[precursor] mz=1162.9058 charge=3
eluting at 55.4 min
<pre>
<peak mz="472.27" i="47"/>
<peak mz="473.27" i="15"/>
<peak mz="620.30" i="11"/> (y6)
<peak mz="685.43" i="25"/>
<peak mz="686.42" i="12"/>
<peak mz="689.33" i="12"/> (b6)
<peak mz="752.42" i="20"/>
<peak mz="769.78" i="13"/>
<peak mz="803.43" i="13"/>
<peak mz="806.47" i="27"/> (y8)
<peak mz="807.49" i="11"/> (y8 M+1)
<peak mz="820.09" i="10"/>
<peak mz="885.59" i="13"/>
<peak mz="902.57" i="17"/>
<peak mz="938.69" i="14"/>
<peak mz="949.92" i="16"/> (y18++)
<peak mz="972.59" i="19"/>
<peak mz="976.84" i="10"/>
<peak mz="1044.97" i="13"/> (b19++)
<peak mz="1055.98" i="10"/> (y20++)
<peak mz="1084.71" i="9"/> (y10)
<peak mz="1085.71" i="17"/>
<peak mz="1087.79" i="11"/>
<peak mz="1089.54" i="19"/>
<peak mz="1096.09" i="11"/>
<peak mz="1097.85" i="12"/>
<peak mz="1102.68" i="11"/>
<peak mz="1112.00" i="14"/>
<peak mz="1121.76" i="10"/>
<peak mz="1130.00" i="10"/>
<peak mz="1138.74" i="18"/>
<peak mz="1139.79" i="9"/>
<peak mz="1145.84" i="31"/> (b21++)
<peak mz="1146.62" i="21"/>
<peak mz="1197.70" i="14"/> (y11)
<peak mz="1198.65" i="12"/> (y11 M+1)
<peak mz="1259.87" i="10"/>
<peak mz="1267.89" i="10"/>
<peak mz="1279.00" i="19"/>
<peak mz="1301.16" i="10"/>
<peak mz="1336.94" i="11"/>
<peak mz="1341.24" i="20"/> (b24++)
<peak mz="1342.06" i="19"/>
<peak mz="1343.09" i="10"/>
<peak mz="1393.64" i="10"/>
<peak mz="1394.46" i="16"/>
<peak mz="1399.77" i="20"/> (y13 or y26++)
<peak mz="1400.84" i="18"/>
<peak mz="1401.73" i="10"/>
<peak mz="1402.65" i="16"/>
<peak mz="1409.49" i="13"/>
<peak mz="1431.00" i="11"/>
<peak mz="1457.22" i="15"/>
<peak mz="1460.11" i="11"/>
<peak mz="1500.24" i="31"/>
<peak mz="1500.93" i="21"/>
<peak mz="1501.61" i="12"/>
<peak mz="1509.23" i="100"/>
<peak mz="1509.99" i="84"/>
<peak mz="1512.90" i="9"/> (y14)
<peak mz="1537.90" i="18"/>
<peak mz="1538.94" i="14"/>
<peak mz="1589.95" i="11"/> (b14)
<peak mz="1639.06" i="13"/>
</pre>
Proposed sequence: TVMN[+0.9840]ELKDC[+57.0215]GLDVISIGKISDIYDGEGITSSR (35%)
Observed mass: 3485.696 Da

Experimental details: Sample origin: Bacillus subtilis subsp. subtilis str. 168. Recorded for this sample: strain: 168 trp+; material: cells (intracellular proteins); extract: Arg-C digest; method: LTQ Orbitrap Elite, CID. Fragmented using CID. Fragment masses are of low resolution, good to about 0.5 m/z.